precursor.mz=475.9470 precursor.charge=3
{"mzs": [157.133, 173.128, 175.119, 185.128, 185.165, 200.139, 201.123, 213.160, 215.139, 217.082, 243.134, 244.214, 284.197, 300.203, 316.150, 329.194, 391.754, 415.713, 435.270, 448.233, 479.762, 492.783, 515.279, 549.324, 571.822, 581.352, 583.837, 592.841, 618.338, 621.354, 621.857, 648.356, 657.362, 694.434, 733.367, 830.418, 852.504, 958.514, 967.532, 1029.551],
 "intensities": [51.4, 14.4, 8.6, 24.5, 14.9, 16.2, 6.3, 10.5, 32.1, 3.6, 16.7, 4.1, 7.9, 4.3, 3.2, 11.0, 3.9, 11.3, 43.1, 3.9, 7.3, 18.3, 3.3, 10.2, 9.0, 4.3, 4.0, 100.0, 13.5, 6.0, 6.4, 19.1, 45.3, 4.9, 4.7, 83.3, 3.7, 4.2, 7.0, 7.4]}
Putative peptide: ALVLAKPDAVC(cam)IR
Match confidence: near certain, 99%
Modified residues: carbamidomethylation on C11 | Molecular formula: C63H112N18O17S | Monoisotopic mass: 1424.8174 Da | Precursor error: +1.3 ppm | Explained intensity: 39% | Backbone bonds with an ion: 9 of 12 | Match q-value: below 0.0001 | Source protein: nucleoside-diphosphate kinase (EHI_104360, C4LZ47) | Order taken from the database: A1-L2, A9-V10, C11-I12
Labelled peaks: a2 (157.133), y1 (175.119), b2 (185.128), b3 (284.197), y7²⁺ (415.713), y3 (448.233), y8²⁺ (479.762), y9²⁺ (515.279), y10²⁺ (571.822), y5 (618.338), y11²⁺ (621.354), y11²⁺ isotope (621.857), y6 (733.367), y7 (830.418), y8 (958.514), y9 (1029.551)

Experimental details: The sample is from Entamoeba histolytica HM-1:IMSS. The sample: strain: HM-1:IMSS; material: trophozoites; genotype: HA-EhRacM overexpression; treatment: DSP crosslinking; medium: BIS medium; extract: anti-HA co-immunoprecipitation eluate. Cleaved with trypsin. Mass spectrometer used: Orbitrap Fusion Lumos.